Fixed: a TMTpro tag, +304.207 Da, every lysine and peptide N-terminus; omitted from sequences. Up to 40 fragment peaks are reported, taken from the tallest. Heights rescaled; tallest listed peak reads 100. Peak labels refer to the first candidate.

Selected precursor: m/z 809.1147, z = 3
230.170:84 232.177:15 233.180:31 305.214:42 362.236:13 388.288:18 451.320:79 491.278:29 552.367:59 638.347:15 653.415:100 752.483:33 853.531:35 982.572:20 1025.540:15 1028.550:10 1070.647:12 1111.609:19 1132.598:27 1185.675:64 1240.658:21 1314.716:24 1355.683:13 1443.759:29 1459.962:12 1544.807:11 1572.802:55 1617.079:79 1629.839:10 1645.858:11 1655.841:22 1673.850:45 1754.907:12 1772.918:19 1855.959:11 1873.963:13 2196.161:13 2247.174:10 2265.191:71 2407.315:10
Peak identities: [(451.320, "y1"), (552.367, "y2"), (653.415, "y3"), (752.483, "y4"), (853.531, "y5"), (982.572, "y6"), (1111.609, "y7"), (1240.658, "y8"), (1355.683, "y9"), (362.236, "b1"), (491.278, "b2"), (638.347, "b3"), (1070.647, "b4"), (1185.675, "b5"), (1314.716, "b6"), (1443.759, "b7"), (1572.802, "b8"), (1673.850, "b9"), (1772.918, "b10"), (1873.963, "b11"), (1655.841, "b9-H2O"), (1754.907, "b10-H2O"), (1855.959, "b11-H2O"), (1544.807, "a8"), (1645.858, "a9"), (305.214, "intact tag")]
Peptide matches:
1. GEFKDEEETVTTK [almost certain]
Theoretical neutral mass: 2424.3206 Da
Precursor mass error: +0.7 ppm
Intensity explained: 67%
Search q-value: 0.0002
Neutral mass: 2424.322 Da
Order taken from the database: none

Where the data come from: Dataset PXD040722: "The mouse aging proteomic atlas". Sample from Mus musculus. Experimental condition: strain: C57BL/6J; genotype: wild type; mixed in run: ages 6, 15, 24 and 30 months. The proteins were cleaved with trypsin. Mass spectrometer used: Orbitrap Fusion Lumos.